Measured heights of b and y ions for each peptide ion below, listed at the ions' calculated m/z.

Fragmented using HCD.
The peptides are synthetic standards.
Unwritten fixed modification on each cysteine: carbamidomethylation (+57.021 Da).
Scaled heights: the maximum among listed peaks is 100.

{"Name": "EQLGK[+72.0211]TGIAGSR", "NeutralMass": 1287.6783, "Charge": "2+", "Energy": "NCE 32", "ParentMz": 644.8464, "msms": {"175.119": [22, "y1"], "258.108": [50, "b2"], "262.151": [7, "y2"], "319.172": [22, "y3"], "365.193": [1, "b6 2+"], "371.193": [5, "b3"], "390.210": [38, "y4"], "393.703": [1, "b7 2+"], "431.243": [1, "y8 2+"], "503.294": [11, "y5"], "516.296": [8, "y10 2+"], "560.315": [57, "y6"], "661.363": [100, "y7"], "861.479": [21, "y8"], "918.500": [77, "y9"], "1027.542": [1, "b10"], "1031.584": [59, "y10"]}}

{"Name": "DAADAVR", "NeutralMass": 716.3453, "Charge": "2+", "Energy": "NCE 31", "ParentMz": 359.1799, "msms": {"175.119": [23, "y1"], "187.071": [55, "b2"], "258.108": [6, "b3"], "266.148": [1, "y5 2+"], "274.187": [6, "y2"], "301.666": [2, "y6 2+"], "345.224": [38, "y3"], "373.135": [1, "b4"], "444.173": [1, "b5"], "460.251": [53, "y4"], "531.289": [100, "y5"], "543.241": [1, "b6"], "602.326": [1, "y6"]}}

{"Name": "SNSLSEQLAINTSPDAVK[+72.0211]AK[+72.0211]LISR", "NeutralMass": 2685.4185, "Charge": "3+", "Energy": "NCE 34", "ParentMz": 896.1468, "msms": {"175.119": [100, "y1"], "202.082": [36, "b2"], "262.151": [71, "y2"], "289.114": [36, "b3"], "488.319": [36, "y4"], "759.472": [52, "y6"], "959.588": [79, "y7"], "971.054": [34, "y17 2+"], "1129.694": [34, "y9"], "1341.774": [81, "y11"]}}

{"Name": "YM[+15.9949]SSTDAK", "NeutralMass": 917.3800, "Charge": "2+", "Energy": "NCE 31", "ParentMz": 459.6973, "msms": {"147.113": [20, "y1"], "218.150": [61, "y2"], "311.106": [23, "b2"], "333.177": [6, "y3"], "378.166": [2, "y7 2+"], "398.138": [5, "b3"], "434.225": [9, "y4"], "521.257": [10, "y5"], "608.289": [100, "y6"], "701.245": [2, "b6"], "755.324": [28, "y7"], "772.282": [1, "b7"]}}

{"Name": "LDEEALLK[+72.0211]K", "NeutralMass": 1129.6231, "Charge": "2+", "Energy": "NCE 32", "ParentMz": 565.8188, "msms": {"147.113": [100, "y1"], "229.118": [66, "b2"], "287.202": [2, "y4 2+"], "322.721": [1, "y5 2+"], "347.229": [62, "y2"], "358.161": [18, "b3"], "460.313": [41, "y3"], "487.203": [6, "b4"], "492.766": [5, "b8 2+"], "558.241": [12, "b5"], "573.397": [29, "y4"], "644.434": [54, "y5"], "671.325": [6, "b6"], "773.477": [33, "y6"], "902.519": [43, "y7"], "984.525": [1, "b8"], "1017.546": [45, "y8"]}}

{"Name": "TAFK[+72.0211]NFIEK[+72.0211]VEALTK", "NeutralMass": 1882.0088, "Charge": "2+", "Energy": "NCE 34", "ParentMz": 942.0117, "msms": {"147.113": [29, "y1"], "173.092": [51, "b2"], "248.160": [61, "y2"], "320.160": [18, "b3"], "361.245": [34, "y3"], "432.282": [69, "y4"], "520.277": [16, "b4"], "561.324": [75, "y5"], "634.320": [18, "b5"], "660.393": [53, "y6"], "860.509": [49, "y7"], "989.551": [84, "y8"], "1102.635": [100, "y9"], "1249.704": [50, "y10"], "1363.747": [81, "y11"], "1563.863": [25, "y12"]}}

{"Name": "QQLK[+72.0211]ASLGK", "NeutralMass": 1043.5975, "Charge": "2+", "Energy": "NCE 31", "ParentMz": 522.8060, "msms": {"147.113": [65, "y1"], "204.134": [100, "y2"], "257.124": [17, "b2"], "317.218": [27, "y3"], "338.205": [2, "y6 2+"], "370.208": [13, "b3"], "394.747": [9, "y7 2+"], "404.250": [84, "y4"], "458.777": [22, "y8 2+"], "475.287": [91, "y5"], "675.404": [76, "y6"], "788.488": [32, "y7"], "898.499": [3, "b8"], "916.546": [7, "y8"]}}